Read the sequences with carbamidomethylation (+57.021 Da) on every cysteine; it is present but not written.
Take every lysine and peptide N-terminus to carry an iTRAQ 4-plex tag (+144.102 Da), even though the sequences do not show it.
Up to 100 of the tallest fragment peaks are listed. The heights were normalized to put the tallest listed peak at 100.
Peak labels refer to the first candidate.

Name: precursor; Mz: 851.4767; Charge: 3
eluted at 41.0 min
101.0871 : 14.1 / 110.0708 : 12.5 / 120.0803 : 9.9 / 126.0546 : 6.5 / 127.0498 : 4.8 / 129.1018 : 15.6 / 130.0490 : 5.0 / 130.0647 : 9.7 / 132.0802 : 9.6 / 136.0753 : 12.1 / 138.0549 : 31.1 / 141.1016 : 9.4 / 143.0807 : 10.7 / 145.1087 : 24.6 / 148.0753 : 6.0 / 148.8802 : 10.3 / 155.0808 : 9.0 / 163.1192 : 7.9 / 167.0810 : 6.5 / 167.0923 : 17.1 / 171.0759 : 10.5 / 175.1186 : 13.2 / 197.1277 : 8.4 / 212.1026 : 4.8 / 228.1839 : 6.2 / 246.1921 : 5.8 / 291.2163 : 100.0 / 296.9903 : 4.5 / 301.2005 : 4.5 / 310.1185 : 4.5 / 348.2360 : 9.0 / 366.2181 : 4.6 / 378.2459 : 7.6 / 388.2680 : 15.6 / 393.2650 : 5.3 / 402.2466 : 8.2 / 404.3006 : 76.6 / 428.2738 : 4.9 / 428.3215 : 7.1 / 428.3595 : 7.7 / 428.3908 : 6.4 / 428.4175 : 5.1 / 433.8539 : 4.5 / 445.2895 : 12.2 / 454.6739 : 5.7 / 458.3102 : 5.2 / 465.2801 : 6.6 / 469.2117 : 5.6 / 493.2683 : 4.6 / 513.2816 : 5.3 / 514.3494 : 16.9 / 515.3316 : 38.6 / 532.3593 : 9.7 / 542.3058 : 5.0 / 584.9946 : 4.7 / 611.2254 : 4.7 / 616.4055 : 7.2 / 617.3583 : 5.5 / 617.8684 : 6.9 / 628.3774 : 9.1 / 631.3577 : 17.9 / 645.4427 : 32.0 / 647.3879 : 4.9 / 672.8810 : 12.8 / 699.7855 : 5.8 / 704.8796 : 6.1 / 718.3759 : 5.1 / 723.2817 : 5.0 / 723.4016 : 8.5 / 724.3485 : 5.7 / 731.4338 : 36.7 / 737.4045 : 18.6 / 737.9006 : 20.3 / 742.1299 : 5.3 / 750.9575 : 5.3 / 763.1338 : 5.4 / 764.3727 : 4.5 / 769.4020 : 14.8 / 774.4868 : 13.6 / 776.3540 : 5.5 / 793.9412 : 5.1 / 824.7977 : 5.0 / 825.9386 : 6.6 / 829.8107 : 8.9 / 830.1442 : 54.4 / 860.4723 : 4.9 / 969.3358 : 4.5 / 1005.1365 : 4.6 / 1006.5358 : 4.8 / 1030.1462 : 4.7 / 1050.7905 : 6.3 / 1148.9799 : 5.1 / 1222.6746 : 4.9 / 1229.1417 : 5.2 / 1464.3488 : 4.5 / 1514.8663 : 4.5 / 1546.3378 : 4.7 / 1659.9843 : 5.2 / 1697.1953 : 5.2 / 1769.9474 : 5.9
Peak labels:
145.1087: whole tag
291.2163: y1+
366.2181: b4++
404.3006: y2+
514.3494: y3-H2O+
515.3316: y3-NH3+
532.3593: y3+
616.4055: b3+
631.3577: b7++
645.4427: y4+
704.8796: b8++
731.4338: b4+
769.4020: b9++
774.4868: y5+
825.9386: b10++
830.1442: p-CH4SO+++
860.4723: b5+
Ranked matches: {"AQKDEEKM(ox)EIQEIQLK": "99%"}
Modifications: oxidation on M8 | Elemental formula: C99[13C]12H190N26[15N]4O35S | Error: +2.7 ppm | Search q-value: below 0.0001 | Source protein: Tropomyosin alpha-1 chain (TPM1, P09493) | Species: Homo sapiens | Measured neutral mass: 2551.408 Da | Residues whose order the peaks leave open: A1-K3, E6-K7

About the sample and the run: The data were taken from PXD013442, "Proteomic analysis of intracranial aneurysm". Organism of origin: Homo sapiens. Recorded for this sample: material: brain vessel tissue; groups in itraq mix: control and three intracranial aneurysm subgroups (pooled). The digestion used trypsin. Run on LTQ Orbitrap, fragmented with HCD.